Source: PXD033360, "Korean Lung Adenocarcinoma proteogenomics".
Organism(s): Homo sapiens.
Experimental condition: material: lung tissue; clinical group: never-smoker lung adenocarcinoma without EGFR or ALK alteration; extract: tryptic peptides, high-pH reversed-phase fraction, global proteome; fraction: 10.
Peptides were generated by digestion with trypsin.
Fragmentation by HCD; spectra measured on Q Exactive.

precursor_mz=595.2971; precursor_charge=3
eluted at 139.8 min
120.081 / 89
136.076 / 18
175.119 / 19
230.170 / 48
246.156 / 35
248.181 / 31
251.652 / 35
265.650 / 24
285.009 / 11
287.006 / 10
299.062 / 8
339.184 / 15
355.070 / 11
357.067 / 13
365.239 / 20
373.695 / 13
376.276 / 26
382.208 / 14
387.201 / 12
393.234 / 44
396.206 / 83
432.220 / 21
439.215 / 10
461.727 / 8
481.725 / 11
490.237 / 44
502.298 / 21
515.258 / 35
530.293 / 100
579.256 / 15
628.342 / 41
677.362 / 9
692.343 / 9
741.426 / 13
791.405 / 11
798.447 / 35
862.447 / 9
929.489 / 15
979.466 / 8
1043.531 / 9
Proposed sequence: (tmt)-YHFNMGLLM(ox)GEAR, probability 99%
Molecular formula: C76[13C]4H123N20[15N]O21S2 | Explained intensity: 82% | Bond coverage: 11 of 12 | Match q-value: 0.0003 | From protein: Glutamine--tRNA ligase (QARS1, P47897) | Protein positions: 142-154 | Neutral mass: 1782.869 Da | Order taken from the database: G10-E11
Peak annotations:
- y1, 175.119
- y2, 246.156
- y4, 432.220
- y5, 579.256
- y6, 692.343
- y8, 862.447
- b1, 393.234
- b2, 530.293
- b2^2, 265.650
- b3, 677.362
- b3^2, 339.184
- b4, 791.405
- b4^2, 396.206
- b5^2, 461.727
- b6, 979.466
- b6^2, 490.237
- y5-CH4SO, 515.258
- y6-CH4SO, 628.342
- y7-CH4SO, 741.426
- y8-CH4SO, 798.447
- y9-CH4SO, 929.489
- y10-CH4SO, 1043.531
- b4-H2O^2, 387.201
- b6-NH3^2, 481.725
- a1, 365.239
- a2, 502.298
- immonium F, 120.081
- immonium Y, 136.076
- tag ion, 230.170